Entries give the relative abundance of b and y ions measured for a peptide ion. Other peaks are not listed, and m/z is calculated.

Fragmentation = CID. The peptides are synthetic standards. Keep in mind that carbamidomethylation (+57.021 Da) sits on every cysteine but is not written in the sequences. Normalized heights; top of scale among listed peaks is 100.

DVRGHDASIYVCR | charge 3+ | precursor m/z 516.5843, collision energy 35
* 175.119(1) "y1"
* 283.146(9) "b5++"
* 299.144(5) "y4++"
* 335.150(9) "y2"
* 340.659(45) "b6++"
* 355.686(3) "y5++"
* 371.204(2) "b3"
* 376.178(49) "b7++"
* 399.202(2) "y6++"
* 419.694(51) "b8++"
* 428.225(1) "b4"
* 434.218(31) "y3"
* 476.236(20) "b9++"
* 492.234(2) "y8++"
* 557.767(11) "b10++"
* 565.284(9) "b5"
* 597.281(100) "y4"
* 607.302(5) "b11++"
* 667.325(2) "y11++"
* 680.311(4) "b6"
* 687.317(2) "b12++"
* 710.365(21) "y5"
* 751.348(4) "b7"
* 797.397(34) "y6"
* 838.380(8) "b8"
* 868.435(7) "y7"
* 951.464(4) "b9"
* 983.461(1) "y8"

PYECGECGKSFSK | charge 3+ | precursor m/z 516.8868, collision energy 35
* 147.113(1) "y1"
* 234.145(7) "y2"
* 261.123(13) "b2"
* 327.184(3) "y6++"
* 381.213(3) "y3"
* 390.166(15) "b3"
* 407.200(24) "y7++"
* 468.245(16) "y4"
* 471.721(12) "y8++"
* 500.232(21) "y9++"
* 541.208(4) "b9++"
* 550.197(8) "b4"
* 580.247(36) "y10++"
* 584.724(3) "b10++"
* 596.340(5) "y5"
* 607.218(5) "b5"
* 644.768(100) "y11++"
* 653.362(12) "y6"
* 658.258(4) "b11++"
* 701.774(7) "b12++"
* 726.300(85) "y12++"
* 736.261(12) "b6"
* 813.392(9) "y7"
* 896.291(1) "b7"
* 999.456(1) "y9"

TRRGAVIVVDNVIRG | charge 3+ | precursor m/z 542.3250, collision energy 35
* 173.116(2) "y3++"
* 207.632(2) "b3++"
* 222.650(1) "y4++"
* 232.140(4) "y2"
* 236.143(4) "b4++"
* 258.156(1) "b2"
* 271.662(2) "b5++"
* 321.196(9) "b6++"
* 337.185(2) "y6++"
* 345.224(10) "y3"
* 377.738(17) "b7++"
* 386.719(2) "y7++"
* 414.257(5) "b3"
* 427.272(32) "b8++"
* 436.253(6) "y8++"
* 444.293(9) "y4"
* 471.279(16) "b4"
* 476.806(24) "b9++"
* 492.795(13) "y9++"
* 534.320(100) "b10++"
* 558.336(72) "y5"
* 577.848(4) "y11++"
* 591.341(34) "b11++"
* 606.359(4) "y12++"
* 641.384(39) "b6"
* 673.363(39) "y6"
* 684.410(11) "y13++"
* 697.417(26) "b13++"
* 754.468(9) "b7"
* 762.460(1) "y14++"
* 772.431(35) "y7"
* 775.468(12) "b14++"
* 853.537(5) "b8"
* 871.500(21) "y8"
* 952.605(1) "b9"
* 984.584(4) "y9"
* 1211.711(1) "y12"

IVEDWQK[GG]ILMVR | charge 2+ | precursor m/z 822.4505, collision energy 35
* 274.187(17) "y2"
* 342.202(3) "b3"
* 405.228(85) "y3"
* 457.229(9) "b4"
* 501.300(3) "y7++"
* 518.312(95) "y4"
* 594.340(23) "y8++"
* 631.396(61) "y5"
* 643.309(14) "b5"
* 651.853(27) "y9++"
* 685.860(1) "b10++"
* 716.374(63) "y10++"
* 765.909(100) "y11++"
* 771.367(25) "b6"
* 873.534(55) "y6"
* 1001.592(43) "y7"
* 1013.505(21) "b7"
* 1126.589(42) "b8"
* 1187.672(30) "y8"
* 1239.673(59) "b9"
* 1302.699(27) "y9"
* 1370.714(22) "b10"
* 1431.741(18) "y10"
* 1469.782(40) "b11"

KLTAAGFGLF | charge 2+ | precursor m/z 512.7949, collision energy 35
* 166.086(23) "y1"
* 242.186(3) "b2"
* 243.158(1) "b5++"
* 279.170(3) "y2"
* 336.192(6) "y3"
* 343.234(6) "b3"
* 373.713(3) "b8++"
* 414.271(9) "b4"
* 430.255(18) "b9++"
* 483.260(18) "y4"
* 485.308(25) "b5"
* 540.282(12) "y5"
* 542.330(4) "b6"
* 611.319(8) "y6"
* 682.356(10) "y7"
* 689.398(19) "b7"
* 746.420(16) "b8"
* 783.404(7) "y8"
* 859.504(100) "b9"

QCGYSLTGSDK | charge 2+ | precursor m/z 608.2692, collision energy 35
* 254.124(5) "y5++"
* 262.140(14) "y2"
* 289.096(7) "b2"
* 310.666(5) "y6++"
* 349.172(11) "y3"
* 354.182(5) "y7++"
* 406.193(43) "y4"
* 435.714(9) "y8++"
* 464.225(45) "y9++"
* 507.241(80) "y5"
* 509.181(20) "b4"
* 544.240(41) "y10++"
* 596.213(43) "b5"
* 620.325(30) "y6"
* 707.357(100) "y7"
* 709.297(16) "b6"
* 810.345(11) "b7"
* 867.367(7) "b8"
* 870.420(14) "y8"
* 927.442(34) "y9"
* 954.399(9) "b9"
* 1069.426(11) "b10"
* 1087.472(16) "y10"

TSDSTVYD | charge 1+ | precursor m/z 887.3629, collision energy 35
* 297.108(3) "y2"
* 304.114(5) "b3"
* 391.146(8) "b4"
* 396.177(3) "y3"
* 492.194(12) "b5"
* 497.224(3) "y4"
* 584.256(3) "y5"
* 591.262(100) "b6"
* 699.283(4) "y6"
* 754.325(53) "b7"

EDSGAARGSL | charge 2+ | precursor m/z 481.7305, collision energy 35
* 219.134(5) "y2"
* 245.077(12) "b2"
* 276.155(25) "y3"
* 316.180(1) "y7++"
* 332.109(3) "b3"
* 344.156(4) "b7++"
* 359.696(30) "y8++"
* 372.667(2) "b8++"
* 389.130(8) "b4"
* 416.183(14) "b9++"
* 417.209(3) "y9++"
* 432.257(49) "y4"
* 460.167(15) "b5"
* 503.294(100) "y5"
* 531.205(3) "b6"
* 574.331(19) "y6"
* 631.352(18) "y7"
* 687.306(13) "b7"
* 718.384(28) "y8"
* 744.327(3) "b8"
* 831.359(7) "b9"

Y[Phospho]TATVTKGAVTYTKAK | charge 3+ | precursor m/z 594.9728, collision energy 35
* 218.150(1) "y2"
* 305.682(2) "y5++"
* 345.085(10) "b2"
* 346.245(4) "y3"
* 356.205(13) "y6++"
* 405.740(11) "y7++"
* 416.122(4) "b3"
* 423.194(1) "b7++"
* 441.258(3) "y8++"
* 447.293(17) "y4"
* 451.705(2) "b8++"
* 469.769(7) "y9++"
* 487.223(10) "b9++"
* 517.169(12) "b4"
* 533.816(10) "y10++"
* 536.757(6) "b10++"
* 584.340(45) "y11++"
* 587.281(7) "b11++"
* 610.356(30) "y5"
* 616.238(3) "b5"
* 633.874(41) "y12++"
* 684.398(56) "y13++"
* 711.404(89) "y6"
* 717.286(2) "b6"
* 719.917(100) "y14++"
* 770.441(17) "y15++"
* 783.384(7) "b14++"
* 810.472(20) "y7"
* 818.903(7) "b15++"
* 845.380(2) "b7"
* 881.509(2) "y8"
* 902.402(6) "b8"
* 938.531(6) "y9"
* 973.439(25) "b9"
* 1072.507(11) "b10"